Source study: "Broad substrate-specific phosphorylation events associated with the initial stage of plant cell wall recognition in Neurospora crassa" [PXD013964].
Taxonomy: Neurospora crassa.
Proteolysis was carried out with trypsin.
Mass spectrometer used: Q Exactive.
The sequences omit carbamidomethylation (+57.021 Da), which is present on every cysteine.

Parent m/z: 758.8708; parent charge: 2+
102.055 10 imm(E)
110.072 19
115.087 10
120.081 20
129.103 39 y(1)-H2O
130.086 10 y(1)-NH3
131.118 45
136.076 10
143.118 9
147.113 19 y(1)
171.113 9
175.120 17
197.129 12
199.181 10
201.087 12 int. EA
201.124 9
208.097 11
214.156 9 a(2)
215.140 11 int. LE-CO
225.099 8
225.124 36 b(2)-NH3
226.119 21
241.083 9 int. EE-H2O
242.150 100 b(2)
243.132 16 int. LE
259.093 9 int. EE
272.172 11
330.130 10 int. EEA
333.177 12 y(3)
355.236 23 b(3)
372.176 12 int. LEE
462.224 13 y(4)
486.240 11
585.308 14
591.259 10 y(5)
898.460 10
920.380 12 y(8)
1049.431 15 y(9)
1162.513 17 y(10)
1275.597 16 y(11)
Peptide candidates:
1) LQLLEEEAEEADK: 0.99
Modifications: none
Chemical formula: C64H105N15O27
Theoretical neutral mass: 1515.7304 Da
Share of listed intensity explained: 62%
Bonds covered: 8 of 12
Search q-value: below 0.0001
Species: Neurospora crassa
Precursor neutral mass: 1515.727 Da
Order not fixed by the main ion series: L1-Q2, E6-A8, A11-D12